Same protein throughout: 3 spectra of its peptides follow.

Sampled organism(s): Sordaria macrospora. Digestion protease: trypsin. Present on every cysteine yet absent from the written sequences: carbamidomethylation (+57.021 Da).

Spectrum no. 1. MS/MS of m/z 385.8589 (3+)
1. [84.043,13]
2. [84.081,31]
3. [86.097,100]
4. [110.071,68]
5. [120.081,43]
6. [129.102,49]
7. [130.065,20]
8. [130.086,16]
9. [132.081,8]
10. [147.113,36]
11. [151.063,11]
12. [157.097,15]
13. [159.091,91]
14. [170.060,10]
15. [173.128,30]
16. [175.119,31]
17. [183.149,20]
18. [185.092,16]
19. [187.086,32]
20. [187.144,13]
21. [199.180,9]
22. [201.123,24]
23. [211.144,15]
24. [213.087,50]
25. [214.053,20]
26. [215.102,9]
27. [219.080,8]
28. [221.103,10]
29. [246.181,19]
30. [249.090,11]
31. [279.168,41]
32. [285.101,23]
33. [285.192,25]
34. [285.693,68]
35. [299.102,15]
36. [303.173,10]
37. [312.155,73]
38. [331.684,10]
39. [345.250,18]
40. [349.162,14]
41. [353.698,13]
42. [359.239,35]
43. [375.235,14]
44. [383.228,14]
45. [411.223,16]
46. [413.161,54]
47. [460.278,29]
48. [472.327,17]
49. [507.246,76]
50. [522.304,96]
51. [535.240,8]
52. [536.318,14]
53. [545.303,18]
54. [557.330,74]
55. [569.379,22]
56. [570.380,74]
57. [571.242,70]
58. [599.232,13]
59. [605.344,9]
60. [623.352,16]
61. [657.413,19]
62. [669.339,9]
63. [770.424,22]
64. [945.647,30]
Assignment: HM[Oxidation]AGWPDVVK (99%)
Annotation: 84.081 immonium K-NH3, 110.071 immonium H, 129.102 y1-H2O, 130.086 y1-NH3, 147.113 y1, 159.091 immonium W, 173.128 y3^2, 221.103 b2-CH4SO, 246.181 y2, 279.168 y5^2, 285.101 b2, 312.155 int(PDV), 345.250 y3, 349.162 b4-CH4SO, 411.223 int(PDVV), 413.161 b4, 460.278 y4, 535.240 b5-CH4SO, 557.330 y5

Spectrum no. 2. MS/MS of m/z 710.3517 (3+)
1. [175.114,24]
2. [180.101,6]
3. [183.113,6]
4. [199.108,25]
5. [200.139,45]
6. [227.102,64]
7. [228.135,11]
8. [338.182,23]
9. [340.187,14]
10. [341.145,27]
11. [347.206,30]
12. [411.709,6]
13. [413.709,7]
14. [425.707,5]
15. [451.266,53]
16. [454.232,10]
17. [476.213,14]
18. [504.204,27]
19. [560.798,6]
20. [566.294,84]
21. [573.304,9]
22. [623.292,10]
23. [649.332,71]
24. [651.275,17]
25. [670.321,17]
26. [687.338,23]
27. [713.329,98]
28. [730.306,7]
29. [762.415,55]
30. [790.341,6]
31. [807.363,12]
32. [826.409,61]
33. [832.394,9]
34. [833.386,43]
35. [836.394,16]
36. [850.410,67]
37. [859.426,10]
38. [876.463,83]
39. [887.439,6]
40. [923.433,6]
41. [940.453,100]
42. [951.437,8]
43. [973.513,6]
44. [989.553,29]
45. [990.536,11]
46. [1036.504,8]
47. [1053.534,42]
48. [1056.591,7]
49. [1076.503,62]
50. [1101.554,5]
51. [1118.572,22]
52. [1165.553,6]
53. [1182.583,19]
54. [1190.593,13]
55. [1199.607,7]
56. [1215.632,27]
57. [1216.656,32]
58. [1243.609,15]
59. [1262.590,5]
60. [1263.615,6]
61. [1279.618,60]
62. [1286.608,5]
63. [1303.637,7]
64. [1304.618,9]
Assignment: AKFPENYPELNLM[Oxidation]DLYR (99%)
Annotation: 183.113 b2-NH3, 199.108 int(PE-CO), 200.139 b2, 227.102 int(PE), 228.135 int(LN), 338.182 y2, 340.187 int(PEL), 341.145 int(PEN), 347.206 b3, 413.709 y6^2, 425.707 b7^2, 451.266 y3, 454.232 int(PELN), 566.294 y4, 573.304 b5, 649.332 y5-CH4SO, 670.321 b6-NH3, 687.338 b6, 713.329 y5, 730.306 int(PENYPE), 762.415 y6-CH4SO, 826.409 y6, 832.394 b7-H2O, 833.386 b7-NH3, 850.410 b7, 887.439 b15-H2O^2, 923.433 y7-NH3, 940.453 y7, 1036.504 y8-NH3, 1053.534 y8, 1076.503 b9, 1165.553 y9-NH3, 1182.583 y9, 1215.632 y10-CH4SO, 1262.590 y10-NH3, 1279.618 y10, 1286.608 b11-NH3, 1303.637 b11

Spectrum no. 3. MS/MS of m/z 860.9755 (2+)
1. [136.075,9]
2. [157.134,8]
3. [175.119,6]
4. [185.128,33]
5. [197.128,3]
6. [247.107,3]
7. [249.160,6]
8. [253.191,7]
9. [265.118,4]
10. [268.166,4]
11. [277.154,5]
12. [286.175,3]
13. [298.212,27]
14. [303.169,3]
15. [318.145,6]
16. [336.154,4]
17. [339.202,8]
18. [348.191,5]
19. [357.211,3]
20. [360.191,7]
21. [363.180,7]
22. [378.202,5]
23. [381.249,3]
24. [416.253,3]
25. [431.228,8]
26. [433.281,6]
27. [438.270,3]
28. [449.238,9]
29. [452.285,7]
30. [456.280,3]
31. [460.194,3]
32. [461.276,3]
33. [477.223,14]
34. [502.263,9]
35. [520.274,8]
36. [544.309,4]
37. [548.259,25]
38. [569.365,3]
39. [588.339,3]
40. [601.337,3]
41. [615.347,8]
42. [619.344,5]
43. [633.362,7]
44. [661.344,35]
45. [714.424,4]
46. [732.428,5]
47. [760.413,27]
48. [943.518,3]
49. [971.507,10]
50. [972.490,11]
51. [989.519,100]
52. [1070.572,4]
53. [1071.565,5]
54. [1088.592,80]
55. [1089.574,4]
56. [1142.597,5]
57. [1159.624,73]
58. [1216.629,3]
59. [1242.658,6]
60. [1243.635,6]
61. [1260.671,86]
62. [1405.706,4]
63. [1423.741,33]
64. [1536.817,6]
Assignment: LALYTAVQTVLANGMR (99%)
Annotation: 136.075 immonium Y, 157.134 a2, 175.119 y1, 185.128 b2, 247.107 int(YT-H2O), 249.160 int(LY-CO), 265.118 int(YT), 277.154 int(LY), 298.212 b3, 318.145 int(YTA-H2O), 336.154 int(YTA), 348.191 int(ALY), 360.191 int(LYT-H2O), 363.180 y3, 378.202 int(LYT), 433.281 a4, 449.238 int(ALYT), 460.194 y4-NH3, 461.276 b4, 477.223 y4, 544.309 b5-H2O, 548.259 y5, 615.347 b6-H2O, 633.362 b6, 661.344 y6, 714.424 b7-H2O, 732.428 b7, 760.413 y7, 943.518 b9-H2O, 971.507 y9-H2O, 972.490 y9-NH3, 989.519 y9, 1070.572 y10-H2O, 1071.565 y10-NH3, 1088.592 y10, 1142.597 y11-NH3, 1159.624 y11, 1242.658 y12-H2O, 1243.635 y12-NH3, 1260.671 y12, 1423.741 y13, 1536.817 y14

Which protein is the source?
arginine--tRNA ligase (SMACR_08028, A0A8S8ZRE2).

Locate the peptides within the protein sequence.
AKFPENYPELNLMDLYR (112-128), HMAGWPDVVK (650-659), LALYTAVQTVLANGMR (702-717).

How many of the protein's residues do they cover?
Sequence coverage is 6% (43 of 727 residues).